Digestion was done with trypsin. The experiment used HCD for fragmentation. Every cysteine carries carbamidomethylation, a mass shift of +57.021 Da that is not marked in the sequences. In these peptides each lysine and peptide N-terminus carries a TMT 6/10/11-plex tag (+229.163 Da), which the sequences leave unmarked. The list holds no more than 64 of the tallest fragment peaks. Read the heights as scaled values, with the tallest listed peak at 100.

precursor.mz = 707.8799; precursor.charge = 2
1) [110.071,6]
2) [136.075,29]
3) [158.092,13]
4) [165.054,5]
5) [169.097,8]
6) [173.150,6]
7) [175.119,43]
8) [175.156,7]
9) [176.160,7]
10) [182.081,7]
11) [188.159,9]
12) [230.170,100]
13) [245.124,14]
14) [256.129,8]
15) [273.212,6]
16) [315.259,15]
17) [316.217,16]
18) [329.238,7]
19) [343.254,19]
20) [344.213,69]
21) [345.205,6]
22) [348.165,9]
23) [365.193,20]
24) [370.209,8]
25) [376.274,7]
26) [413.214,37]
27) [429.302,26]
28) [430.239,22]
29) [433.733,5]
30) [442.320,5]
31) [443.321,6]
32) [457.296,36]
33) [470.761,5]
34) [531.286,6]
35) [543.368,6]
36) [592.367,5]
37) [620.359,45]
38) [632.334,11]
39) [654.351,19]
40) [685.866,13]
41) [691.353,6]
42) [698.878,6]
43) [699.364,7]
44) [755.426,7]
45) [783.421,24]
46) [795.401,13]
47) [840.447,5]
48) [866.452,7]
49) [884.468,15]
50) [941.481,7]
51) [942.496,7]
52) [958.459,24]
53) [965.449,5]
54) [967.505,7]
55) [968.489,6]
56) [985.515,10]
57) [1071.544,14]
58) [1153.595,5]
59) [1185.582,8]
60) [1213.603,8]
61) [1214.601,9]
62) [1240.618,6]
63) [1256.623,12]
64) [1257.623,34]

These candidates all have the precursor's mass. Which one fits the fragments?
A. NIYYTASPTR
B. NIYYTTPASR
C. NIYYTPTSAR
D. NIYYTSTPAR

NIYYTTPASR, listed as B. How many b and y ions does each candidate match? 12 for A, 14 for B, 12 for C and 12 for D.

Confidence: high, 99%
Marked peaks:
  136.075 immonium Y
  158.092 y1-NH3
  169.097 int(PA)
  175.119 y1
  230.170 cleaved tag
  245.124 y2-NH3
  256.129 int(PAS)
  316.217 a1
  344.213 b1
  413.214 y4-NH3
  429.302 a2
  430.239 y4
  457.296 b2
  531.286 y5
  592.367 a3
  620.359 b3
  632.334 y6
  698.878 precursor-H2O++
  699.364 precursor-NH3++
  755.426 a4
  783.421 b4
  795.401 y7
  866.452 b5-H2O
  884.468 b5
  958.459 y8
  967.505 b6-H2O
  968.489 b6-NH3
  985.515 b6
  1071.544 y9
  1153.595 b8